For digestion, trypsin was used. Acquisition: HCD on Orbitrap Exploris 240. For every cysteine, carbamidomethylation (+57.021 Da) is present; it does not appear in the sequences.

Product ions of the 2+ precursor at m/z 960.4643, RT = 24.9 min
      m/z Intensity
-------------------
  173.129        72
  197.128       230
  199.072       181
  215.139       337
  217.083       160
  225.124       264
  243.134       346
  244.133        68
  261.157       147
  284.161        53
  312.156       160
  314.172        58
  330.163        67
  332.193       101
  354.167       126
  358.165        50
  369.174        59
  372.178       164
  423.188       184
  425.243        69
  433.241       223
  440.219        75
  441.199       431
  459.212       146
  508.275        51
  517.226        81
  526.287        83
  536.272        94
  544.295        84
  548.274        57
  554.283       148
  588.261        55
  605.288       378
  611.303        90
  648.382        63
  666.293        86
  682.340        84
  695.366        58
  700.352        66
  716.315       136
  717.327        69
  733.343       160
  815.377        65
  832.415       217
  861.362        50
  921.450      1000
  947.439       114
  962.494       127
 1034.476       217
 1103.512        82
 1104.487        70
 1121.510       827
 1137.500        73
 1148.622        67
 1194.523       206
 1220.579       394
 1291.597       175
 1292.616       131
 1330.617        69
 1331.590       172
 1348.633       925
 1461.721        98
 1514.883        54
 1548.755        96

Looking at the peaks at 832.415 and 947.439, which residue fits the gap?
A residue mass of 115.027, that of aspartate (D), matches the observed gap of 115.024.

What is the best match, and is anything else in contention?
ELESIGAVSSDVQGDTANK (99%)

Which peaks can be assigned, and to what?
1348.633 -> y14; 1121.510 -> y11; 441.199 -> b4-H2O; 1220.579 -> y12; 605.288 -> y6; 243.134 -> b2; 215.139 -> a2; 225.124 -> b2-H2O; 433.241 -> y4; 1034.476 -> y10; 832.415 -> y8; 199.072 -> internal ES-H2O; 1291.597 -> y13; 1331.590 -> y14-NH3; 372.178 -> b3; 217.083 -> internal ES; 733.343 -> y7; 554.283 -> b5-H2O; 261.157 -> y2; 459.212 -> b4; 716.315 -> y7-NH3; 354.167 -> b3-H2O; 947.439 -> y9; 332.193 -> y3; 1461.721 -> y15; 1548.755 -> y16; 611.303 -> b6-H2O; 682.340 -> b7-H2O; 1103.512 -> y11-H2O; 1104.487 -> y11-NH3; 1330.617 -> y14-H2O; 244.133 -> y2-NH3; 700.352 -> b7; 548.274 -> y5; 588.261 -> y6-NH3

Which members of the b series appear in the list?
b2, b3, b4 and b7.

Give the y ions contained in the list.
y2, y3, y4, y5, y6, y7, y8, y9, y10, y11, y12, y13, y14, y15 and y16.

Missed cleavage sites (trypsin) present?
No, none.